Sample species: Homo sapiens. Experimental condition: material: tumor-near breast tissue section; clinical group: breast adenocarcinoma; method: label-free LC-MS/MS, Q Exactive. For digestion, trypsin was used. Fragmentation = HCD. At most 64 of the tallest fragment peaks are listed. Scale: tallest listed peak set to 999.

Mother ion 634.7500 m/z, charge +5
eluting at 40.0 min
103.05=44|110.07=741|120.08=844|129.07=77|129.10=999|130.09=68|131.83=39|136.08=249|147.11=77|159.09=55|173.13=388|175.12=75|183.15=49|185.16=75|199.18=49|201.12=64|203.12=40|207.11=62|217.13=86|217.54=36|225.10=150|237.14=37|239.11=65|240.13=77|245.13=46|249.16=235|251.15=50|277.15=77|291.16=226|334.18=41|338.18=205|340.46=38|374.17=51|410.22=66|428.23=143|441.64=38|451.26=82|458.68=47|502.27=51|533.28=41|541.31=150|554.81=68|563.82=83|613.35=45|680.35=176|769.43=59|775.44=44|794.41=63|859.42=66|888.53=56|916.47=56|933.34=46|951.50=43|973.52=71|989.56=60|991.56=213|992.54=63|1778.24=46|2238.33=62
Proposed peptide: KFSLDALITHVLPFEKINEGFDLLHSGK picked at isotope +1, 0.85
Theoretical neutral mass: 3167.7019 Da; Share of listed intensity explained: 57%; Neutral mass: 3168.714 Da (M+1 peak); Residues the ladder does not order: K1-L7, L12-E19, D22-L23, S26-G27
Assignments:
147.11	y1
291.16	y3
428.23	y4
541.31	y5
769.43	y7
916.47	y8
973.52	y9
775.44	b7
888.53	b8
989.56	b9
563.82	b10++
613.35	b11++
129.10	y1-H2O
130.09	y1-NH3
410.22	y4-H2O
554.81	b10-H2O++
338.18	int(THV)
374.17	int(PFE)
502.27	int(PFEK)
110.07	H immonium
120.08	F immonium